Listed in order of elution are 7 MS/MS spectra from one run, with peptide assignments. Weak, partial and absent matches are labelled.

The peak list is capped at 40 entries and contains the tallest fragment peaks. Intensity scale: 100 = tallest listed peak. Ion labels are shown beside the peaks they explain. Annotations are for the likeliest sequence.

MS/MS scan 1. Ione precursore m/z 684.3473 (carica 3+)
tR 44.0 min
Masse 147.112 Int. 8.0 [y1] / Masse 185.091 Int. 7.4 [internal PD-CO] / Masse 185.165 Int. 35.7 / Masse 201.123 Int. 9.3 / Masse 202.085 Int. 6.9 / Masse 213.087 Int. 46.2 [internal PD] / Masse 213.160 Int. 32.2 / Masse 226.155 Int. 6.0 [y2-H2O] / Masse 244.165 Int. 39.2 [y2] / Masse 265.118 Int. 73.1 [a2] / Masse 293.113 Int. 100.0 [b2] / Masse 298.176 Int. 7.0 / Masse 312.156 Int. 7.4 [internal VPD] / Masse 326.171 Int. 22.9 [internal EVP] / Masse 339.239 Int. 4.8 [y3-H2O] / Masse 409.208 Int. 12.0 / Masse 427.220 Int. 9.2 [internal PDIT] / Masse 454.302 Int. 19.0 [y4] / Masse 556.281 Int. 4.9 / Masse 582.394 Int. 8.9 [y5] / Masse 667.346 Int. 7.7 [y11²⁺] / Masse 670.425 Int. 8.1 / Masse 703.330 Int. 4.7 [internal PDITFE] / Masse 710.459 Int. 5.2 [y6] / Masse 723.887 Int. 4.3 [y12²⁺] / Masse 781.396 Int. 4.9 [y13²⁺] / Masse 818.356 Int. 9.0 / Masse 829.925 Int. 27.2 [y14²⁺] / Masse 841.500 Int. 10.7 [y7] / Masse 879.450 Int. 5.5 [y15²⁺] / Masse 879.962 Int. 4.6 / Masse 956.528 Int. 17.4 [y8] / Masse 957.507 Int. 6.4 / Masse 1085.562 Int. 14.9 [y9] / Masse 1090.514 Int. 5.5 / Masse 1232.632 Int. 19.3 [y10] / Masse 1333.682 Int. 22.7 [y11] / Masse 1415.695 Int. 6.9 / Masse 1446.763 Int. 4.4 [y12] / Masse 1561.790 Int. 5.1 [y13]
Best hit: YEVPDITFEDMQKPLPK picked at isotope +1
Match probability: 0.99
Bond coverage: 14 of 16; Protein match: Alcohol dehydrogenase, iron-dependent (HMP0721_2053, E6MJ68)

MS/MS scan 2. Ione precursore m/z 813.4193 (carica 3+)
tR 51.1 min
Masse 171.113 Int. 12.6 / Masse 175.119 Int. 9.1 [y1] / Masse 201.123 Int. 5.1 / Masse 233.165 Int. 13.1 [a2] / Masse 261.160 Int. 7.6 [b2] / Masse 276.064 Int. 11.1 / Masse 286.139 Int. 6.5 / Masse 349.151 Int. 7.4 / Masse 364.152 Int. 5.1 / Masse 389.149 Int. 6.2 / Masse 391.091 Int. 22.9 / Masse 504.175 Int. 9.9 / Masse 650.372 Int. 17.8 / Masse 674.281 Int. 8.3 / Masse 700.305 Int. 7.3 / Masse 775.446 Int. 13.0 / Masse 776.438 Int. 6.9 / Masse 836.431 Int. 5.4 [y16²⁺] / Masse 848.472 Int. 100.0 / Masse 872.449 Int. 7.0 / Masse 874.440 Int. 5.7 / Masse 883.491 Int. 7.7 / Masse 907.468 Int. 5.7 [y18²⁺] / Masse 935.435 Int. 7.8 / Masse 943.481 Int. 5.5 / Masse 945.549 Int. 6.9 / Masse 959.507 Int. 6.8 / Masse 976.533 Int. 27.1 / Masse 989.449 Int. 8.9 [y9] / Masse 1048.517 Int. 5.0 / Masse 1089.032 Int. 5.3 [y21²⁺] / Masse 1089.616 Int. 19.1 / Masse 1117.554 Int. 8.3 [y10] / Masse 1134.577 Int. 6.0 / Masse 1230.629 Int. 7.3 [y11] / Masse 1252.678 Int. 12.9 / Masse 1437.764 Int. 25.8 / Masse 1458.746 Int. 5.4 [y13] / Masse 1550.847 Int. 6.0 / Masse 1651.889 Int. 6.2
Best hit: LFYEAAAGGVDIIKDDELIGGDR picked at isotope +1
Match probability: 0.90
Bond coverage: 8 of 22; Protein match: Ribulose bisphosphate carboxylase large chain, catalytic domain protein (HMP0721_2045, E6MJ60)

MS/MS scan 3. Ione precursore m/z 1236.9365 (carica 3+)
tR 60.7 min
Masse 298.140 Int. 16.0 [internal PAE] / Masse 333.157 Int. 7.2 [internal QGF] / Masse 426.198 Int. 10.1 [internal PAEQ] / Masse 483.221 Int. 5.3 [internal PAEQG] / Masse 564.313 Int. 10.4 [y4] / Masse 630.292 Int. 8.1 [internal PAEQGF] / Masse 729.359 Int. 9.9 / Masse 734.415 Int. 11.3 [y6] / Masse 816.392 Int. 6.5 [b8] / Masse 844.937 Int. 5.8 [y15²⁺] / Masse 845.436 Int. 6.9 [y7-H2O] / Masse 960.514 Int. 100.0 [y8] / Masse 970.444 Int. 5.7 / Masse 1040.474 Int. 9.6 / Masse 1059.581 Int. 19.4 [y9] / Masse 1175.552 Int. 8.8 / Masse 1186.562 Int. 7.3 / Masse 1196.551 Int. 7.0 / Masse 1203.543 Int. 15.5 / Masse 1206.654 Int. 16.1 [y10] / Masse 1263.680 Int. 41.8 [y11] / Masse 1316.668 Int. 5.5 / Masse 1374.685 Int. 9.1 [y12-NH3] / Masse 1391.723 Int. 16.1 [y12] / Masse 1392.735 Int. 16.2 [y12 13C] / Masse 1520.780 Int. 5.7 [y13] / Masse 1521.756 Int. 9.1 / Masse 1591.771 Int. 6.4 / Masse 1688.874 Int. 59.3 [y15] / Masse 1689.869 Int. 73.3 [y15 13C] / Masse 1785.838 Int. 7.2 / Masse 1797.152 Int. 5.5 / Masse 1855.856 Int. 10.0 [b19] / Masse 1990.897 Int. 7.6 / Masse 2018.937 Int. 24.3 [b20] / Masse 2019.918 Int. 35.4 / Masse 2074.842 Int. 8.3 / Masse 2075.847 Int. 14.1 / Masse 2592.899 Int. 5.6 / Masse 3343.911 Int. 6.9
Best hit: AMSDALNIPHGIGTYGADAYPAEQGFVPEAVFLER picked at isotope +2
Match probability: 0.90
Bond coverage: 11 of 34; Protein match: Alcohol dehydrogenase, iron-dependent (HMP0721_2053, E6MJ68)

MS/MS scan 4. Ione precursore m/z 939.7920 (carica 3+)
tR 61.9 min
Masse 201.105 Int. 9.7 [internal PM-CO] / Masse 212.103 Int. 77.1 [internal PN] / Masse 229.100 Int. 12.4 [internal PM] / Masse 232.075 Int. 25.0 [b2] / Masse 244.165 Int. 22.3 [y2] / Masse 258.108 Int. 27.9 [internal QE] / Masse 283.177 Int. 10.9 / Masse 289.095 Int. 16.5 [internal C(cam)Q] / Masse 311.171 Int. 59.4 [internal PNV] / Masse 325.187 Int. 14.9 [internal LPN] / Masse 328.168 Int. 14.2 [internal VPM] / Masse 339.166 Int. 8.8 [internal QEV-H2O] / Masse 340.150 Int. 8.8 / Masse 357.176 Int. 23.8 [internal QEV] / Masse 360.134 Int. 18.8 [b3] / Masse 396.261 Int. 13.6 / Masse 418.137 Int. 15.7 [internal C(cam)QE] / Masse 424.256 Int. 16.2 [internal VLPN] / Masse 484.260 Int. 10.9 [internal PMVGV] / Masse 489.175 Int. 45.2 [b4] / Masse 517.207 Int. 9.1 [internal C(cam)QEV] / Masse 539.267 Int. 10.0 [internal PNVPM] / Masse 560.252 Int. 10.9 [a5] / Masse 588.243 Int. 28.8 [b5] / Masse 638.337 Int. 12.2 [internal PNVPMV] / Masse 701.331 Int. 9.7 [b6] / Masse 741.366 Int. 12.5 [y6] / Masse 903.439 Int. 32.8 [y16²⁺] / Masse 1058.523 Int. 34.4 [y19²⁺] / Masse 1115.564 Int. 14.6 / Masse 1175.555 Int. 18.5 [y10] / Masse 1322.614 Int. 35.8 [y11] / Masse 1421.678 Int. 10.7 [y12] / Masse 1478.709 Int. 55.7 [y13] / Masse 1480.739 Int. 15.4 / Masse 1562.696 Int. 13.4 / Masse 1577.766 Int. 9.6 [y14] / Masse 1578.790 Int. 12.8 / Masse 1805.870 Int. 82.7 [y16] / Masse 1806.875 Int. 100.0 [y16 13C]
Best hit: AC(cam)QEVLPNVPMVGVFDTAFHQTMPK picked at isotope +1
Match probability: 0.98
Bond coverage: 13 of 24; Protein match: Acetate kinase (ackA, E6MEM9)

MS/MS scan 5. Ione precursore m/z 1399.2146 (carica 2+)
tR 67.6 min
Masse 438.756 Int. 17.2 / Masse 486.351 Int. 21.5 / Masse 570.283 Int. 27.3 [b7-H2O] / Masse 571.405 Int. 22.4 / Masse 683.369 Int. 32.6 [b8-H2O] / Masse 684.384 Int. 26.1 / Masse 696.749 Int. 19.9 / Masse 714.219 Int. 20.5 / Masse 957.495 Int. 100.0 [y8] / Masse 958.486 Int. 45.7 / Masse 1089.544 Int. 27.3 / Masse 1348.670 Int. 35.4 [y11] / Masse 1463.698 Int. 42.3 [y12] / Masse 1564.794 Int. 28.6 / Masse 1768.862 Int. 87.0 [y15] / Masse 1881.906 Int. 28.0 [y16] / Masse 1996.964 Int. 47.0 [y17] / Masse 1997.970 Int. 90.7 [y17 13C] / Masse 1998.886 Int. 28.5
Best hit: SVSGSGLIVDIGFTDIFMPASQYHVR picked at isotope +1
Match probability: 0.60
Also possible: anything else (0.40)

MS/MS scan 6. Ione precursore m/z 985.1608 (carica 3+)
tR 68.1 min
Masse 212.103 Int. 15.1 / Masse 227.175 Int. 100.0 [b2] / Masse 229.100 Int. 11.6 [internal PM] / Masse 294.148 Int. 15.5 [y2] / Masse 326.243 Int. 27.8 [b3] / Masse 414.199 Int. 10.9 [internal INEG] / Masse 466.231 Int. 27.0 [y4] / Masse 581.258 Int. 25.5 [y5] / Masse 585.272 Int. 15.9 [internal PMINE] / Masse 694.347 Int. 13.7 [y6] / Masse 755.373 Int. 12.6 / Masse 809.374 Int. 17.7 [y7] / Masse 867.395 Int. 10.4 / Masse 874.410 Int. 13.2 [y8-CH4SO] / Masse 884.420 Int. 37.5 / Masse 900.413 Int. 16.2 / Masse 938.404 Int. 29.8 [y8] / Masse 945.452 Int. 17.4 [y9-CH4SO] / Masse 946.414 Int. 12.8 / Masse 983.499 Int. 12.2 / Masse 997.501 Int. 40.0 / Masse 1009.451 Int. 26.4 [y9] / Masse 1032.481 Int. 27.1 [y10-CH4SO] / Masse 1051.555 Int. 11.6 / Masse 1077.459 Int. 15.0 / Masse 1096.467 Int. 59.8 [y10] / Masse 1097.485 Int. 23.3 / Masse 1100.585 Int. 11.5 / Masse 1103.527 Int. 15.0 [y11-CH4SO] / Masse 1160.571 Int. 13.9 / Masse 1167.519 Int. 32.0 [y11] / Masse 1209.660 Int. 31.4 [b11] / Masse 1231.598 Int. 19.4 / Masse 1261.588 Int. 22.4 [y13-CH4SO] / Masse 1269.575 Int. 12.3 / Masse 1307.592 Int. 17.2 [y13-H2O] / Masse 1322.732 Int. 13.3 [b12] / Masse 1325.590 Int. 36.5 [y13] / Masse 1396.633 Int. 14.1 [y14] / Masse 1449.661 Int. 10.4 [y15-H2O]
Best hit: ILVPMINEGIEIYAAGTASAEDIDTAM(ox)K picked at isotope +1
Match probability: 0.99
Bond coverage: 15 of 27; Protein match: 3-hydroxybutyryl-CoA dehydrogenase (HMP0721_1665, E6MHW0)

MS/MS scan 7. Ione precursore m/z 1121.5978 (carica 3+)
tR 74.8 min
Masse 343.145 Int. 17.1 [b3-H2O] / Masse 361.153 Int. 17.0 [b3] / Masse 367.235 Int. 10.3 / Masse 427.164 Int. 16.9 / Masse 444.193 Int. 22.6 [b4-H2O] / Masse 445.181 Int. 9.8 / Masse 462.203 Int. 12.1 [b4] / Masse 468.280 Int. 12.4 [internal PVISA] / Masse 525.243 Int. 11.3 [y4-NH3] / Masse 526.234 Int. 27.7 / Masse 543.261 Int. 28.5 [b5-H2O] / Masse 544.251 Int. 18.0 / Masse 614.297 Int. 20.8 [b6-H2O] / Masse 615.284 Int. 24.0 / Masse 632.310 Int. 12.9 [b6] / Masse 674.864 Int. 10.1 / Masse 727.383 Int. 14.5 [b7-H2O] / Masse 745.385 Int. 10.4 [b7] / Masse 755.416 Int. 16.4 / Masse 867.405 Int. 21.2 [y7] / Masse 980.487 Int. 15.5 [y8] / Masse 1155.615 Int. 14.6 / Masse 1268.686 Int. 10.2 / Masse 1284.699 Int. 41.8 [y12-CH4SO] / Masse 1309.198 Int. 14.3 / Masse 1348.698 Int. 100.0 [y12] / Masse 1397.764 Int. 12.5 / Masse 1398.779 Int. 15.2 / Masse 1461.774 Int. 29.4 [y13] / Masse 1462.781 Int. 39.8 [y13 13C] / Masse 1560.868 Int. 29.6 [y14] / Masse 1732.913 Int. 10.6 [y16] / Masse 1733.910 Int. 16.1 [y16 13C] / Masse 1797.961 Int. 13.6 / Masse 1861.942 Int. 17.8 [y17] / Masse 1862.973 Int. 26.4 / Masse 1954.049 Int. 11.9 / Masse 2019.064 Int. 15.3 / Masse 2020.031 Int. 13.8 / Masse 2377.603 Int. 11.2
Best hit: C(cam)SLTVALPVISAMGVETAVIPTAVLSTHTM(ox)FK picked at isotope +2
Match probability: 0.80
Also possible: C(cam)SLTVALPVISAMGVETAVIPTAVLSTH(ox)TMFK picked at isotope +2 (0.10)
Same sequence; the site is what is uncertain.
Protein match: pyridoxal kinase (HMP0721_1748, E6MIB3)

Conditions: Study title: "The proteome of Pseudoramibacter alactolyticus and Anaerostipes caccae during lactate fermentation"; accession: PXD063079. The study covers Anaerostipes caccae and Pseudoramibacter alactolyticus. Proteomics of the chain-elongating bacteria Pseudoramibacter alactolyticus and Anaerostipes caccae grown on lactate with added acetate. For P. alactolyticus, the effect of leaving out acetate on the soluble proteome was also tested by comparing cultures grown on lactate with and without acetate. Mid-exponential cell pellets lysed by bead beating in deoxycholate/B-PER, TCA precipitation, reduction/alkylation, trypsin digestion, C18 tip cleanup; label-free nanoLC-MS/MS on Q Exactive, C18, positive mode, Top10 DDA. Recorded for this sample: material: cells; time: mid-exponential phase. Proteolysis was carried out with trypsin. Fragmentation: HCD; instrument: Q Exactive.